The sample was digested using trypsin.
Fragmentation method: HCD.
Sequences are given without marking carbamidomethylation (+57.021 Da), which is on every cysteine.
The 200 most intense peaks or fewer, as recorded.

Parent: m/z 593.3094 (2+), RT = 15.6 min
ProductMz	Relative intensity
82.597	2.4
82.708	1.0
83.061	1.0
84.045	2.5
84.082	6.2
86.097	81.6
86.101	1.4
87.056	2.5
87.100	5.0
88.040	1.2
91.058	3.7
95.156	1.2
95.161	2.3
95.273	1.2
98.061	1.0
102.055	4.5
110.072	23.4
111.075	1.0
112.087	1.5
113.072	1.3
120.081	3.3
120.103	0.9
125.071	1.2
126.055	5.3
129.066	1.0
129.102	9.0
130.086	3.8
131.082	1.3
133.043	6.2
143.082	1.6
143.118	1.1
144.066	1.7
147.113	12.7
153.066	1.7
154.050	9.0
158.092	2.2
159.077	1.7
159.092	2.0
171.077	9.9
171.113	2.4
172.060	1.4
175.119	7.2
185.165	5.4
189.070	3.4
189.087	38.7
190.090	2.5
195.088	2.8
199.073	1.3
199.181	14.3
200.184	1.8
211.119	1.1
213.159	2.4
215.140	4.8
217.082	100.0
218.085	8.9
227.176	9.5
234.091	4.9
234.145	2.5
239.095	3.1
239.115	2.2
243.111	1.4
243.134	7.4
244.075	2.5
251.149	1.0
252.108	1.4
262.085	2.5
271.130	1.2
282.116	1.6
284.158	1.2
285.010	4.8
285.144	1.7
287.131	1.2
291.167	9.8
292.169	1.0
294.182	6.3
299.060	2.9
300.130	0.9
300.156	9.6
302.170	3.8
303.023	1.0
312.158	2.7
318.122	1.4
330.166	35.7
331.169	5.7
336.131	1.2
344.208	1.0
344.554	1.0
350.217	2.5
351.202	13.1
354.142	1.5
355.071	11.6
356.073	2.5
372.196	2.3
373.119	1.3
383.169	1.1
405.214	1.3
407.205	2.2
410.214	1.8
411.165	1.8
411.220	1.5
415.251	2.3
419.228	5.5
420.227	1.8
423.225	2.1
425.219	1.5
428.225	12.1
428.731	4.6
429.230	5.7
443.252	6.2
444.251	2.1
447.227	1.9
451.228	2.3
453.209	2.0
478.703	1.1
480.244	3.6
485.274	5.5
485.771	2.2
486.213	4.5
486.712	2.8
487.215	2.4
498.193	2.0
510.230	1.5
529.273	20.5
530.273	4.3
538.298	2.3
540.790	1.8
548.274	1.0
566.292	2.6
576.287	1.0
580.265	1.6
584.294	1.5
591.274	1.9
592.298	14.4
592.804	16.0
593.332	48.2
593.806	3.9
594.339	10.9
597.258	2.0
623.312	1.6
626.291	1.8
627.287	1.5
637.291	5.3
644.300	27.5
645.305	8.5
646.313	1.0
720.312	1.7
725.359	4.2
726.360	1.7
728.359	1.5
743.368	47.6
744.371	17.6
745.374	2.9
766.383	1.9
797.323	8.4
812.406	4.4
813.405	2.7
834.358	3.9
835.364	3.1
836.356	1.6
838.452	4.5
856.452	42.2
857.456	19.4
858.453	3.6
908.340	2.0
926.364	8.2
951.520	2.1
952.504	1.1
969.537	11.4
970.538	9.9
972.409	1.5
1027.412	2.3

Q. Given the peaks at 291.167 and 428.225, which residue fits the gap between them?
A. Here the gap is 137.058, a match for histidine (H) with its residue mass of 137.059.

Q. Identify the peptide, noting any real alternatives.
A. SEILVDTHGSK (0.99)

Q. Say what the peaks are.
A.
imm E-H2O	84.045
imm K-NH3	84.082
imm L/I	86.097
imm L/I 13C	87.100
imm D	88.040
imm E	102.055
imm H	110.072
imm H 13C	111.075
y1-H2O+	129.102
y1-NH3+	130.086
y1+	147.113
int(LV-CO)	185.165
a2+	189.087
a2+ 13C	190.090
int(HG)	195.088
b2-H2O+	199.073
int(IL-CO)	199.181
int(IL-CO) 13C	200.184
int(TH-CO)	211.119
int(LV)	213.159
int(EI-CO)	215.140
b2+	217.082
b2+ 13C	218.085
int(IL)	227.176
y2+	234.145
int(TH)	239.115
int(EI)	243.134
y3+	291.167
y3+ 13C	292.169
a3+	302.170
b3-H2O+	312.158
b3+	330.166
b3+ 13C	331.169
int(DTH-H2O)	336.131
int(DTH)	354.142
int(THGS)	383.169
y4-H2O+	410.214
int(DTHG)	411.165
y4+	428.225
y4+ 13C	429.230
b4+	443.252
b4+ 13C	444.251
int(VDTH)	453.209
y9++	485.274
y9++ 13C	485.771
y5+	529.273
y5+ 13C	530.273
y10-H2O++	540.790
y6-H2O+	626.291
y6+	644.300
y6+ 13C	645.305
y6+ 13C2	646.313
y7-H2O+	725.359
y7-H2O+ 13C	726.360
y7+	743.368
y7+ 13C	744.371
y7+ 13C2	745.374
y8+	856.452
y8+ 13C	857.456
y8+ 13C2	858.453
y9-H2O+	951.520
y9-NH3+	952.504
y9+	969.537
y9+ 13C	970.538

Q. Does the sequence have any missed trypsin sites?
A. The peptide contains none.

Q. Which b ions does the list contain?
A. b2, b3 and b4.